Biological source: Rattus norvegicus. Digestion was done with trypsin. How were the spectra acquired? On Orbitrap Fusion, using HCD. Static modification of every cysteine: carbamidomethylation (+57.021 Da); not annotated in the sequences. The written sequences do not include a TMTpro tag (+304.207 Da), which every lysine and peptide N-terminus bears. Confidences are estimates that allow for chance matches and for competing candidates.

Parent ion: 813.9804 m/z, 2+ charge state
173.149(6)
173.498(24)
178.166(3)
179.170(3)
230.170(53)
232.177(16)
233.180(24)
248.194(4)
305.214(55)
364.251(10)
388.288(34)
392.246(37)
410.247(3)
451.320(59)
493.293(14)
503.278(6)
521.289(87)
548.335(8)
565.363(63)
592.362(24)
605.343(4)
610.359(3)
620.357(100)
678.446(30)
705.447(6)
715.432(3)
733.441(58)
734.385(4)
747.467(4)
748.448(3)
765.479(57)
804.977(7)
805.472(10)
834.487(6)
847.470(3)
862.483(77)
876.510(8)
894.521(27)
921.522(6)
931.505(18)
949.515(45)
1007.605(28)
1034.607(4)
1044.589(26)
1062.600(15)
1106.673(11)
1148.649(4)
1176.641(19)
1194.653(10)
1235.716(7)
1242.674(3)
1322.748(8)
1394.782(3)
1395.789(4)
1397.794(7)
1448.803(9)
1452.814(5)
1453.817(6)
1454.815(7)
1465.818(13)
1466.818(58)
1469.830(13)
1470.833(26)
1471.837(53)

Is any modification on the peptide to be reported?
None.

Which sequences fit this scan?
SEVLESLNK, 99%

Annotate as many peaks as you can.
451.320 y1; 565.363 y2; 678.446 y3; 765.479 y4; 894.521 y5; 1007.605 y6; 1106.673 y7; 1235.716 y8; 392.246 b1; 521.289 b2; 620.357 b3; 733.441 b4; 862.483 b5; 949.515 b6; 1062.600 b7; 1176.641 b8; 548.335 y2-NH3; 747.467 y4-H2O; 748.448 y4-NH3; 876.510 y5-H2O; 503.278 b2-H2O; 715.432 b4-H2O; 931.505 b6-H2O; 1044.589 b7-H2O; 364.251 a1; 493.293 a2; 592.362 a3; 705.447 a4; 834.487 a5; 921.522 a6; 1034.607 a7; 1148.649 a8; 804.977 precursor-H2O++; 805.472 precursor-NH3++; 305.214 intact tag

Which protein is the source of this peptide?
Alpha-1-macroglobulin (A1m, Q63041), residues 1178 to 1186; number of other genes with the same peptide: 1.